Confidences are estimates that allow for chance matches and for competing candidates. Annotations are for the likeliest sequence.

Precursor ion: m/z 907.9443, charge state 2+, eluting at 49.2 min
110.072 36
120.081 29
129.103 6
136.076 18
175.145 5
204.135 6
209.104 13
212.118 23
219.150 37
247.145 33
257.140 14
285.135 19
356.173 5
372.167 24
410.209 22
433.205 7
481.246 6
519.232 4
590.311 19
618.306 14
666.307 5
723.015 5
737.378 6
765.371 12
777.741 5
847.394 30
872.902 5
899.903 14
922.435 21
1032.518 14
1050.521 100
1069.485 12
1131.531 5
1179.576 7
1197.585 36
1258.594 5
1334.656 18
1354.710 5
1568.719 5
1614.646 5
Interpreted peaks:
  110.072 imm. H
  120.081 imm. F
  129.103 y1-18
  136.076 imm. Y
  204.135 y2
  209.104 internal AH
  219.150 a2
  247.145 b2
  257.140 internal HF-28
  285.135 internal HF
  356.173 internal AHF
  372.167 internal YAH
  410.209 b3
  481.246 b4
  590.311 a5
  618.306 b5
  737.378 a6
  765.371 b6
  1032.518 y11-18
  1050.521 y11
  1179.576 y12-18
  1197.585 y12
  1334.656 y13
Sequence: FVYAHFPINASIGGDGK and a sodium ion in place of a proton (+21.982 Da), position not fixed by the fragments - tentative, 40%
Neutral mass: 1813.874 Da

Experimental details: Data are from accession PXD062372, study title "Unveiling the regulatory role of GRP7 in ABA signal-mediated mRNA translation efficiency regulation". organism=Arabidopsis thaliana. The protease used was trypsin. MS2 fragmentation method: HCD.